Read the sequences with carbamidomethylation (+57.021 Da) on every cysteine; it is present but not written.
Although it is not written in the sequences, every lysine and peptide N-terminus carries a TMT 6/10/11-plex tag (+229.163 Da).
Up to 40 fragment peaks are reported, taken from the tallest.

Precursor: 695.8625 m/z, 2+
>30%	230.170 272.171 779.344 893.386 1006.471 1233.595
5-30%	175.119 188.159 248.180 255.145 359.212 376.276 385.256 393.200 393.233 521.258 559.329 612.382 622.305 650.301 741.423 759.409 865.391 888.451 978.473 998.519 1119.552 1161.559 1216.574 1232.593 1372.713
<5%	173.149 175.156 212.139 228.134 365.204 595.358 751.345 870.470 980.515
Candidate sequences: {"M[Dioxidation]QEENIIPR": 0.90}
Modified residues: dioxidation on M1
Monoisotopic mass: 1389.7125 Da
Mass error: -1.5 ppm
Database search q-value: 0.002
Protein: Leucine-rich PPR motif-containing protein, mitochondrial (Lrpprc, Q6PB66)
Location: 980-988
Order taken from the database: none
Ions assigned: 175.119 y1 | 228.134 NI internal | 230.170 cleaved tag | 255.145 y2-17 | 272.171 y2 | 365.204 a1 | 385.256 y3 | 393.200 b1 | 521.258 b2 | 595.358 y5-17 | 612.382 y5 | 622.305 a3 | 650.301 b3 | 741.423 y6 | 751.345 a4 | 779.344 b4 | 865.391 a5 | 870.470 y7 | 893.386 b5 | 978.473 a6 | 980.515 y8-18 | 998.519 y8 | 1006.471 b6 | 1119.552 b7

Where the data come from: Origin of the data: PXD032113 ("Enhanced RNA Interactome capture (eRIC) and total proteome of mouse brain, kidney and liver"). The sample was obtained from Mus musculus. Proteins were digested with trypsin. Instrument | Orbitrap Fusion Lumos.